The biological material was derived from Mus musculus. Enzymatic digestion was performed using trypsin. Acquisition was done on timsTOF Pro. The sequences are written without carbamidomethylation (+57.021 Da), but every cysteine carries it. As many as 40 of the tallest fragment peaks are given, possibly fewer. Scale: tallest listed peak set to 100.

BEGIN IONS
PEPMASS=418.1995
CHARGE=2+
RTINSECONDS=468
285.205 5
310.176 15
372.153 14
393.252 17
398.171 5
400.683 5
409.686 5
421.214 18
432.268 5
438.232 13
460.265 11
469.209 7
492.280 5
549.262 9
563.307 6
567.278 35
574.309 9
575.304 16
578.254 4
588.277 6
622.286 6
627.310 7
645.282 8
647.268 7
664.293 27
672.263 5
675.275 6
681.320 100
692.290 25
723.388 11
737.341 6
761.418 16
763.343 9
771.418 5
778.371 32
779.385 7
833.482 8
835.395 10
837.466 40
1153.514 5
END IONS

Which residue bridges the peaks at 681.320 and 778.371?
Gap: 97.051 | Match: proline (P) | Residue mass: 97.053

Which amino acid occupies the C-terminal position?
Residue: lysine (K).

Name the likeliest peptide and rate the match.
GPNEQYK
Chance of being right: 0.99
Not ruled out: none

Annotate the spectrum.
- 310.176: y2
- 372.153: internal-NEQ
- 398.171: b4
- 409.686: parent-NH3++
- 421.214: y3-NH3
- 438.232: y3
- 549.262: y4-H2O
- 567.278: y4
- 664.293: y5-NH3
- 672.263: b6-NH3
- 681.320: y5
- 778.371: y6
- 835.395: parent

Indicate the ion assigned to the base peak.
m/z 681.320 represents y5, namely the last 5 residues (NEQYK), charge 1+.

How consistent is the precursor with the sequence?
-3.3 ppm, based on a calculated m/z of 418.2009.

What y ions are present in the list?
y2, y3, y4, y5 and y6.

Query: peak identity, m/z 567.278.
The m/z 567.278 peak is y4, meaning the last 4 residues (EQYK), charge 1+.